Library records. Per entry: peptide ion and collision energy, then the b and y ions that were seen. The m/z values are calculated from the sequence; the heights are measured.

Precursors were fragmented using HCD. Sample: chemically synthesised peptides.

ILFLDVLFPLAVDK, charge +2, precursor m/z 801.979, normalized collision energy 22
147.113 | 42 [y1+]
227.175 | 480 [b2+]
262.140 | 167 [y2+]
361.208 | 106 [y3+]
374.244 | 550 [b3+]
432.245 | 70 [y4+]
487.328 | 123 [b4+]
602.355 | 225 [b5+]
642.382 | 655 [y6+]
688.895 | 137 [y12++]
701.423 | 533 [b6+]
745.437 | 23 [y13++]
789.451 | 999 [y7+]
814.507 | 273 [b7+]
902.535 | 865 [y8+]
961.576 | 170 [b8+]
1001.603 | 334 [y9+]
1116.630 | 729 [y10+]
1229.714 | 331 [y11+]
1242.750 | 18 [b11+]
1341.818 | 17 [b12+]
1376.782 | 338 [y12+]

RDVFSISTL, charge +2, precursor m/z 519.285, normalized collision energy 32
132.102 | 466 [y1+]
233.150 | 471 [y2+]
272.135 | 34 [b2+]
320.182 | 121 [y3+]
371.204 | 127 [b3+]
403.214 | 58 [b7++]
518.272 | 250 [b4+]
605.304 | 999 [b5+]
718.388 | 832 [b6+]
805.420 | 478 [b7+]
906.468 | 192 [b8+]

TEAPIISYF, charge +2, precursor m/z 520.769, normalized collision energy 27
166.086 | 999 [y1+]
231.098 | 134 [b2+]
302.135 | 133 [b3+]
329.150 | 336 [y2+]
512.271 | 195 [b5+]
625.356 | 142 [b6+]
712.388 | 112 [b7+]
875.451 | 117 [b8+]

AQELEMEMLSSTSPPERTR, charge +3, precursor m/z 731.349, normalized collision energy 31
175.119 | 130 [y1+]
200.103 | 473 [b2+]
329.146 | 206 [b3+]
432.268 | 32 [y3+]
472.251 | 19 [y8++]
515.767 | 32 [y9++]
559.283 | 88 [y10++]
571.272 | 59 [b5+]
615.826 | 95 [y11++]
681.346 | 234 [y12++]
745.867 | 239 [y13++]
755.416 | 59 [y6+]
811.387 | 513 [y14++]
842.448 | 21 [y7+]
875.909 | 626 [y15++]
932.451 | 633 [y16++]
996.972 | 999 [y17++]

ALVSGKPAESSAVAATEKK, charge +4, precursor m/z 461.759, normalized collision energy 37
147.113 | 119 [y1+]
185.128 | 698 [b2+]
253.153 | 12 [y4++]
275.208 | 389 [y2+]
284.197 | 46 [b3+]
288.671 | 44 [y5++]
324.190 | 75 [y6++]
371.229 | 9 [b4+]
373.724 | 50 [y7++]
404.250 | 93 [y3+]
409.243 | 17 [y8++]
427.243 | 8 [b9++]
430.230 | 37 [y13+++]
452.759 | 9 [y9++]
496.275 | 17 [y10++]
505.298 | 313 [y4+]
576.335 | 470 [y5+]
596.314 | 20 [y12++]
644.841 | 166 [y13++]
647.372 | 999 [y6+]
670.364 | 17 [b15++]
708.888 | 11 [y14++]
737.399 | 18 [y15++]
746.441 | 305 [y7+]
780.915 | 34 [y16++]
817.478 | 121 [y8+]
904.510 | 69 [y9+]
991.542 | 91 [y10+]
1027.542 | 16 [b11+]
1098.579 | 10 [b12+]
1120.584 | 63 [y11+]
1191.622 | 42 [y12+]
1288.674 | 124 [y13+]

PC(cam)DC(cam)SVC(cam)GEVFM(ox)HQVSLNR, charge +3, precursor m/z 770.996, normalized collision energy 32
175.119 | 427 [y1+]
258.091 | 543 [b2+]
289.162 | 169 [y2+]
373.118 | 521 [b3+]
402.246 | 157 [y3+]
427.236 | 356 [y7++]
489.278 | 814 [y4+]
500.753 | 80 [y8++]
533.148 | 183 [b4+]
574.287 | 113 [y9++]
588.346 | 893 [y5+]
620.180 | 281 [b5+]
716.405 | 999 [y6+]
716.854 | 281 [y12++]
719.249 | 127 [b6+]
796.869 | 408 [y13++]
846.403 | 148 [y14++]
853.464 | 926 [y7+]
879.279 | 129 [b7+]
889.919 | 331 [y15++]
969.935 | 143 [y16++]
1000.499 | 178 [y8+]
1065.343 | 359 [b9+]
1147.568 | 168 [y9+]

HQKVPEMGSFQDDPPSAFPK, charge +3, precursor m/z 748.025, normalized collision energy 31
147.113 | 126 [y1+]
244.166 | 304 [y2+]
266.125 | 154 [b2+]
360.195 | 47 [b6++]
372.208 | 133 [y7++]
391.234 | 112 [y3+]
425.716 | 78 [b7++]
493.288 | 157 [b4+]
497.742 | 89 [b9++]
571.277 | 88 [b10++]
646.356 | 133 [y6+]
692.819 | 58 [b12++]
743.409 | 999 [y7+]
750.333 | 76 [b13++]
850.424 | 57 [b7+]
858.436 | 89 [y8+]
907.445 | 49 [b8+]
973.463 | 206 [y9+]
994.477 | 75 [b9+]
1101.521 | 64 [y10+]

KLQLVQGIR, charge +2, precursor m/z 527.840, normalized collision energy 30
175.119 | 179 [y1+]
237.145 | 3 [y4++]
242.186 | 201 [b2+]
286.679 | 7 [y5++]
288.203 | 24 [y2+]
345.224 | 164 [y3+]
370.245 | 157 [b3+]
384.242 | 5 [b7++]
407.251 | 38 [y7++]
463.793 | 32 [y8++]
473.283 | 316 [y4+]
483.329 | 88 [b4+]
572.352 | 442 [y5+]
582.397 | 73 [b5+]
685.436 | 532 [y6+]
710.456 | 22 [b6+]
767.477 | 20 [b7+]
813.494 | 999 [y7+]
880.561 | 27 [b8+]
926.578 | 589 [y8+]

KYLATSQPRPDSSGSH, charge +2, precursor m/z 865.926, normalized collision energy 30
156.077 | 999 [y1+]
243.109 | 194 [y2+]
292.166 | 185 [b2+]
405.250 | 248 [b3+]
474.194 | 535 [y5+]
476.287 | 310 [b4+]
577.334 | 172 [b5+]
686.274 | 148 [y7+]
720.347 | 835 [y14++]
788.392 | 266 [b15++]
792.425 | 332 [b7+]
801.879 | 598 [y15++]
939.428 | 762 [y9+]
1154.518 | 478 [y11+]
1255.566 | 390 [y12+]
1257.659 | 276 [b11+]
1326.603 | 324 [y13+]
1439.687 | 210 [y14+]

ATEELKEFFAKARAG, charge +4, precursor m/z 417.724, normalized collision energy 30
147.076 | 48 [y2+]
173.092 | 219 [b2+]
251.658 | 162 [y5++]
287.177 | 209 [y6++]
303.178 | 85 [y3+]
360.711 | 214 [y7++]
374.215 | 860 [y4+]
375.545 | 53 [y10+++]
413.240 | 145 [y11+++]
434.245 | 301 [y8++]
456.254 | 97 [y12+++]
498.767 | 527 [y9++]
499.268 | 533 [y13+++]
502.310 | 930 [y5+]
532.951 | 854 [y14+++]
562.814 | 983 [y10++]
573.347 | 999 [y6+]
619.356 | 714 [y11++]
683.878 | 862 [y12++]
720.415 | 392 [y7+]
748.399 | 291 [y13++]
867.484 | 346 [y8+]
996.526 | 385 [y9+]
1124.621 | 45 [y10+]

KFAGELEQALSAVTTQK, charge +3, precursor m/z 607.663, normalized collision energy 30
147.113 | 253 [y1+]
275.171 | 65 [y2+]
276.171 | 32 [b2+]
347.208 | 46 [b3+]
367.706 | 42 [y7++]
376.219 | 164 [y3+]
388.203 | 121 [b7++]
424.248 | 39 [y8++]
452.232 | 130 [b8++]
477.267 | 348 [y4+]
487.751 | 121 [b9++]
533.272 | 132 [b5+]
576.335 | 339 [y5+]
587.809 | 64 [b11++]
588.317 | 70 [y11++]
646.356 | 250 [b6+]
647.372 | 411 [y6+]
709.380 | 49 [y13++]
723.385 | 44 [b14++]
734.404 | 999 [y7+]
775.398 | 301 [b7+]
847.488 | 313 [y8+]
903.457 | 236 [b8+]
918.525 | 145 [y9+]
974.494 | 458 [b9+]

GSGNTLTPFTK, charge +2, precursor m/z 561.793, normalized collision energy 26
145.061 | 153 [b2+]
147.113 | 116 [y1+]
248.160 | 133 [y2+]
316.125 | 136 [b4+]
395.229 | 180 [y3+]
404.234 | 7 [y7++]
417.173 | 120 [b5+]
461.256 | 24 [y8++]
492.282 | 999 [y4+]
530.257 | 58 [b6+]
533.282 | 11 [y10++]
593.329 | 820 [y5+]
631.305 | 62 [b7+]
706.413 | 614 [y6+]
807.461 | 456 [y7+]
921.504 | 91 [y8+]
976.473 | 11 [b10+]
978.525 | 206 [y9+]

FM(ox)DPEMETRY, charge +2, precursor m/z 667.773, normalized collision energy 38
182.081 | 261 [y1+]
295.111 | 139 [b2+]
338.182 | 51 [y2+]
410.138 | 107 [b3+]
439.230 | 354 [y3+]
463.208 | 61 [y7++]
568.273 | 129 [y4+]
699.313 | 234 [y5+]
828.356 | 118 [y6+]
925.408 | 999 [y7+]
1040.435 | 137 [y8+]
1187.471 | 7 [y9+]

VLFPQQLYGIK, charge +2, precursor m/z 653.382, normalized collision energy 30
147.113 | 232 [y1+]
213.160 | 866 [b2+]
360.228 | 53 [b3+]
473.771 | 999 [y8++]
480.282 | 99 [y4+]
547.306 | 655 [y9++]
721.424 | 112 [y6+]
849.483 | 122 [y7+]
946.536 | 985 [y8+]
1093.604 | 343 [y9+]